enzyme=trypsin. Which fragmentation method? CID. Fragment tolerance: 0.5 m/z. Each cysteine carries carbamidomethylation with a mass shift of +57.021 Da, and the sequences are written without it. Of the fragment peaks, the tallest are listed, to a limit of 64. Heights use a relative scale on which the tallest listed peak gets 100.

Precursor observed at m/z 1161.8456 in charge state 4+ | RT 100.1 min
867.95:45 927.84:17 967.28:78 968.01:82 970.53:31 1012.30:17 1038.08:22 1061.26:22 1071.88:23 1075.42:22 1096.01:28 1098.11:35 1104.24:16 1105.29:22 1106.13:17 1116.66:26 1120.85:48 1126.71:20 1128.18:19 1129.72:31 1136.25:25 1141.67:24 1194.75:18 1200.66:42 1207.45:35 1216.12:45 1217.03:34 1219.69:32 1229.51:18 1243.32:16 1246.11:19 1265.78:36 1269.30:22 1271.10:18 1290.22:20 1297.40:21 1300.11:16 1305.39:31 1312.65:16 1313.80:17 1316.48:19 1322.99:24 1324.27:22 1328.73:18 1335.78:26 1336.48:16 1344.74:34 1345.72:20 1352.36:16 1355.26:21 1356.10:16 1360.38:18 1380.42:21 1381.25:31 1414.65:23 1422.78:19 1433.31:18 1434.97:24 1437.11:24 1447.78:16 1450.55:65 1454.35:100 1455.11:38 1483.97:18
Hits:
#1 TNIPFLQNVLNNQQFLAGTVDTQFIDENPELFQLRPAQNR with an M+1 precursor: doubtful
#2 TN[+0.9840]IPFLQNVLNNQQFLAGTVDTQFIDENPELFQLRPAQNR: doubtful
#3 TNIPFLQN[+0.9840]VLNNQQFLAGTVDTQFIDENPELFQLRPAQNR: doubtful
Ion assignments under the best match:
y16++: 970.53
b20-H2O++: 1098.11
y9: 1129.72
y20++: 1216.12
y21++: 1265.78
y22++: 1316.48
y23++: 1344.74
y24++: 1380.42